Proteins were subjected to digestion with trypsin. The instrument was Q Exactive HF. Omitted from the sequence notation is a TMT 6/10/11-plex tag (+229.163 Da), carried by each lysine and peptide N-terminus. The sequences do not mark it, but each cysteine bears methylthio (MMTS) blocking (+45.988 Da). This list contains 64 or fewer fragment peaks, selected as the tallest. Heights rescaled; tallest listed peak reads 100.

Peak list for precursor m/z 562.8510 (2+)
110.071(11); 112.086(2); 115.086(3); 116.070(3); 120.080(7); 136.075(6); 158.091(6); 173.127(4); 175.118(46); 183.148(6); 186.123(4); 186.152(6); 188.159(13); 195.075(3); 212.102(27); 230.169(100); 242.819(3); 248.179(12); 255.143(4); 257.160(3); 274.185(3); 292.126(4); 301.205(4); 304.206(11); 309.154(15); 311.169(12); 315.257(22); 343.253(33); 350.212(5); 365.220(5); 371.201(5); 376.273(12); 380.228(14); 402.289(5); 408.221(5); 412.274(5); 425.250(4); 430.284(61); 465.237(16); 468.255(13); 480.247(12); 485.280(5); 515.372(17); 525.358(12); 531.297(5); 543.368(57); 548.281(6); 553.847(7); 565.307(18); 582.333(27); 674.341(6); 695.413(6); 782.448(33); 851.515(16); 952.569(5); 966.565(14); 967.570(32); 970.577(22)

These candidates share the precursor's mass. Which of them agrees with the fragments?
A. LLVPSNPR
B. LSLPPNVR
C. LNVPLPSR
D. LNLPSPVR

It's B: LSLPPNVR.

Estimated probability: 99%
Interpreted peaks: 230.169 = cleaved tag, 430.284 = b2, 543.368 = b3, 175.118 = y1, 343.253 = b1, 782.448 = y7, 582.333 = y5, 212.102 = int PN, 315.257 = a1, 565.307 = y5-NH3, 515.372 = a3, 851.515 = b6, 309.154 = int PPN, 468.255 = y4-NH3, 525.358 = b3-H2O, 311.169 = int PNV, 553.847 = parent-H2O++, 695.413 = y6, 158.091 = y1-NH3, 402.289 = a2, 371.201 = y3-NH3, 412.274 = b2-H2O, 485.280 = y4, 408.221 = int PPNV, 274.185 = y2, 257.160 = y2-NH3, 112.086 = imm R-NH3